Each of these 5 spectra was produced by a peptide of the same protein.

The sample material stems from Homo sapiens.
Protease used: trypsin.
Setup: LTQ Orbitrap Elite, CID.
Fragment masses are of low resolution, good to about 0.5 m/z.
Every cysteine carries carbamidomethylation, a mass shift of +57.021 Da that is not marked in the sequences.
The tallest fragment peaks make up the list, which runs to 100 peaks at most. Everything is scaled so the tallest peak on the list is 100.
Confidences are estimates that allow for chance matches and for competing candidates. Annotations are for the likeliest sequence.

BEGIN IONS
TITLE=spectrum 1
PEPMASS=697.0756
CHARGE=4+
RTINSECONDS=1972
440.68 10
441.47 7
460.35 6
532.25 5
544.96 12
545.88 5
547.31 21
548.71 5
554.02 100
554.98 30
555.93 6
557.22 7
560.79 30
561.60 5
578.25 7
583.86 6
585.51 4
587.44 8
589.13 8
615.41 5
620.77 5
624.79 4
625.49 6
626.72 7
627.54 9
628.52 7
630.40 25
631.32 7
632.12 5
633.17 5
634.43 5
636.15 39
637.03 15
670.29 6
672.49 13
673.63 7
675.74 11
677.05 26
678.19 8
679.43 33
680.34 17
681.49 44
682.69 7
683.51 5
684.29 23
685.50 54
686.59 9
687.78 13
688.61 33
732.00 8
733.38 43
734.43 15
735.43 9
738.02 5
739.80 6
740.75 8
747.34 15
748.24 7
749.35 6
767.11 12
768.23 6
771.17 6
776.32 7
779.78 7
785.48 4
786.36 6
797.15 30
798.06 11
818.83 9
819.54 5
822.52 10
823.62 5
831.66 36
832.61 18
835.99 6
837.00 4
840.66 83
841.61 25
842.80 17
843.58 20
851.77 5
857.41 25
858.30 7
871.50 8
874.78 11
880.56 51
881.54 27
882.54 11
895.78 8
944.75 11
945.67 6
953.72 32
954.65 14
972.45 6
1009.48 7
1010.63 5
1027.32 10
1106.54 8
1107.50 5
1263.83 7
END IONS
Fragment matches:
y4	460.35
y5 +S	547.31
y6 +W	733.38
y7 +M[+15.9949]	880.56
y7++	440.68
y8 +E	1009.48
y9 +P	1106.54
y9++	554.02
y14++	767.11
y23+++	857.41
b11++	627.54
b12++ +P	675.74
b15++ +GAN	797.15
b16++ +S	840.66
b16+++	560.79
b18++ +PE	953.72
b18+++	636.15
b19++ +M[+15.9949]	1027.32
b20+++ +W	747.34
b16-H2O++	831.66
y6 13C	734.43
y7 13C	881.54
y8 13C	1010.63
y9 13C	1107.50
Suggested sequence: TDDVHAKDNTRPGANSPEM[+15.9949]WSEAIK
Posterior probability: 98%
Could also be: n/a

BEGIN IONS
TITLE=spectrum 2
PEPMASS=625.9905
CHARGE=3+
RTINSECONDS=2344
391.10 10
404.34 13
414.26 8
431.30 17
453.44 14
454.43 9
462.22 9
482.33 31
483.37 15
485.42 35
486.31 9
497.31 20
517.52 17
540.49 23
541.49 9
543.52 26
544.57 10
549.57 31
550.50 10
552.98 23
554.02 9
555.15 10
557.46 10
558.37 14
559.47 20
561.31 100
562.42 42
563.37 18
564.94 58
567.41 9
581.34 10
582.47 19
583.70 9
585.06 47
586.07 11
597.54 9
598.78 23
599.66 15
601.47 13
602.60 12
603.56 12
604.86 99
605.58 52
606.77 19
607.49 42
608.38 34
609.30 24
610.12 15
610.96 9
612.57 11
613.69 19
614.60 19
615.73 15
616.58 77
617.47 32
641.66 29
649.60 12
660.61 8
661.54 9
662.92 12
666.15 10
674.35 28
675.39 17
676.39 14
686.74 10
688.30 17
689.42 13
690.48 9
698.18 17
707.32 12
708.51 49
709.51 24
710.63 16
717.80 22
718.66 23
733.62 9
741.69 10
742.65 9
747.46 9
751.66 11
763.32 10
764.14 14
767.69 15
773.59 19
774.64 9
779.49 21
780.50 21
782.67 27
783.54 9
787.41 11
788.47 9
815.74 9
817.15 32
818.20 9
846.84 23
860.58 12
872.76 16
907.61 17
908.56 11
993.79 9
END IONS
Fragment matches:
y3 +FCR	482.33
y5 +II	708.51
y6 +A	779.49
y7 +Q	907.61
y10++ +KM[+15.9949]D	649.60
y12++ +EH	782.67
y13+++ +K	564.94
b6	707.32
b8++ +M[+15.9949]D	485.42
b9++ +Q	549.57
b10++ +A	585.06
b5-H2O	561.31
b5-H2O 13C	562.42
y5 13C	709.51
y7 13C	908.56
Suggested sequence: AIKEHKM[+15.9949]DQAIIFCR
Posterior probability: 99%
Could also be: n/a

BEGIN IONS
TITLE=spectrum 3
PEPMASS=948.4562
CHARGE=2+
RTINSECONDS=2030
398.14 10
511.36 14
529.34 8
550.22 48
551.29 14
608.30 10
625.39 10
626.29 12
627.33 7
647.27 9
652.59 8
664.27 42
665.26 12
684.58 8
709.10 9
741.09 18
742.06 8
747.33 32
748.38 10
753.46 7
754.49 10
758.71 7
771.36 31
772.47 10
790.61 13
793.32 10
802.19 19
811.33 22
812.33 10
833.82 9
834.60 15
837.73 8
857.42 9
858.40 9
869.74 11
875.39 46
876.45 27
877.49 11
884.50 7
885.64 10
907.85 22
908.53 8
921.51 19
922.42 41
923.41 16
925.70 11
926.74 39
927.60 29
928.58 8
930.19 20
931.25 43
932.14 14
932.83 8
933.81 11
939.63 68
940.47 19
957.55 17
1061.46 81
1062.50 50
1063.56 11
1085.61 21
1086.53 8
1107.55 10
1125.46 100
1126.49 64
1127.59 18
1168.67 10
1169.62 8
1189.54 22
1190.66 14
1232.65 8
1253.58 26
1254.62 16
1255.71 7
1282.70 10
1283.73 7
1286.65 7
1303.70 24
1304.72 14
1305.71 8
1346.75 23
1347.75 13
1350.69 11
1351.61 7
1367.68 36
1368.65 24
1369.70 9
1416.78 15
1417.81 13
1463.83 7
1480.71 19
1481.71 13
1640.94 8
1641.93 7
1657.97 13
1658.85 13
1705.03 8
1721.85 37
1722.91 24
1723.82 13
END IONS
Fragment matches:
y4	550.22
y5 +N	664.27
y6 +M[+15.9949]	811.33
y8 +WQ	1125.46
y9 +K	1253.58
y10 +N	1367.68
y10++	684.58
y11 +L	1480.71
y11++	741.09
y12++ +V	790.61
b6	529.34
b8 +NK	771.36
b9 +W	957.55
b10 +Q	1085.61
b11 +M[+15.9949]	1232.65
b12 +N	1346.75
b15 +PYD	1721.85
y5-NH3	647.27
y6-H2O	793.32
b5-H2O	398.14
b6-H2O	511.36
b7-H2O	625.39
b7-NH3	626.29
b8-H2O	753.46
b8-NH3	754.49
prec-H2O++	939.63
y4 13C	551.29
y5 13C	665.26
b8 13C	772.47
y6 13C	812.33
b10 13C	1086.53
y8 13C	1126.49
y9 13C	1254.62
b12 13C	1347.75
y10 13C	1368.65
y11 13C	1481.71
b15 13C	1722.91
Suggested sequence: TGASVLNKWQM[+15.9949]NPYDR
Posterior probability: 99%
Could also be: n/a

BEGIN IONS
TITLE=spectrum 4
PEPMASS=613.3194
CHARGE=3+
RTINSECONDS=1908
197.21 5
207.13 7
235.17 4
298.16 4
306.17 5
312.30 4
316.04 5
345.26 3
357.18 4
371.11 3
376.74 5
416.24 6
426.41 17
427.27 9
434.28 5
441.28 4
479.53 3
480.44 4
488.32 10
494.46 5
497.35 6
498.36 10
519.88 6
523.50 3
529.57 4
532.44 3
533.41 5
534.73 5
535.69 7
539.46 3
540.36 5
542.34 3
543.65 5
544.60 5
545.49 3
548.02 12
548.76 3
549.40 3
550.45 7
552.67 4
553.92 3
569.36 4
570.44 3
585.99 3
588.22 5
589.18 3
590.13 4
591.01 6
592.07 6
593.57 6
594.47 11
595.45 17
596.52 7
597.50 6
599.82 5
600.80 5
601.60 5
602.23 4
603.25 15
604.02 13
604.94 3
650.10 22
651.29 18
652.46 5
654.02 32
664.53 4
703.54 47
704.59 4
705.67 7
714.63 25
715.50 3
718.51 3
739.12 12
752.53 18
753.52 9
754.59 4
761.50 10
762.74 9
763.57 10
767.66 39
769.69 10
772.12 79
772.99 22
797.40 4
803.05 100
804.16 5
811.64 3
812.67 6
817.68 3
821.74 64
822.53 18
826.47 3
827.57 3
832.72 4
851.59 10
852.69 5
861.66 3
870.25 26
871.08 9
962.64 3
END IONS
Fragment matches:
y4	488.32
y6 +TY	752.53
y7 +V	851.59
y7++	426.41
y11++	650.10
y12++ +E	714.63
y13++ +D	772.12
y14++ +V	821.74
y14+++	548.02
y15++ +P	870.25
b2 +VP	197.21
b5 +VDE	540.36
b11++	594.47
y6 13C	753.52
y7 13C	852.69
Suggested sequence: VPVDEFDGKVTYGQKR
Posterior probability: 99%
Could also be: n/a

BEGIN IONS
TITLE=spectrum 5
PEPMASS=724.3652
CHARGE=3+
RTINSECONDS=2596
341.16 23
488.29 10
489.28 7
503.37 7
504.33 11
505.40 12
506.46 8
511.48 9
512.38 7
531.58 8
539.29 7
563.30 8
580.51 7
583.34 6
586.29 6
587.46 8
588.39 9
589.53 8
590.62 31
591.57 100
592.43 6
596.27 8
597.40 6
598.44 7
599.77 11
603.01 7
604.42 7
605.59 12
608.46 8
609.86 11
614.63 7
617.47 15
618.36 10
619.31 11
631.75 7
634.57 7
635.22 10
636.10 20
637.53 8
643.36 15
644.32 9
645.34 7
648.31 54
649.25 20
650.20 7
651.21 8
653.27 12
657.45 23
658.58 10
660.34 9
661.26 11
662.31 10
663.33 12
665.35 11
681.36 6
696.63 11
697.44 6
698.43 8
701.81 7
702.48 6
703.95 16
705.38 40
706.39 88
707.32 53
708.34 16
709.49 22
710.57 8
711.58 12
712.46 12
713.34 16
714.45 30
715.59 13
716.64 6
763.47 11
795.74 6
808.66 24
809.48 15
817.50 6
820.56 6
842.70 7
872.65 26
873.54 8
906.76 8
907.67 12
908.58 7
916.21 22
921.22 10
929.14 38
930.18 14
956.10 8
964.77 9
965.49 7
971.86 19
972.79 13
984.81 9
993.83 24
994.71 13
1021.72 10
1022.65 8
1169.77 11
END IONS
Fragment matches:
y3 +PPK	341.16
y4 +F	488.29
y6 +FK	763.47
y10++	604.42
y13++ +FNF	808.66
y14++ +K	872.65
y15++ +L	929.14
y16++ +E	993.83
b7	817.50
b14++	842.70
b15++ +F	916.21
y5-H2O	598.44
b9++ or y8++	511.48
y8 or b9	1021.72
Suggested sequence: NAELKFNFGEEEFKFPPK
Posterior probability: 99%
Could also be: n/a

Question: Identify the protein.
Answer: ATP-dependent RNA helicase DDX1 (DDX1, Q92499).

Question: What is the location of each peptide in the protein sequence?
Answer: TGASVLNKWQMNPYDR (83-98), NAELKFNFGEEEFKFPPK (235-252), TDDVHAKDNTRPGANSPEMWSEAIK (466-490), AIKEHKMDQAIIFCR (500-514), VPVDEFDGKVTYGQKR (679-694).

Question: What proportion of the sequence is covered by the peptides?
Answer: 12% of the protein: 90 of 740 residues.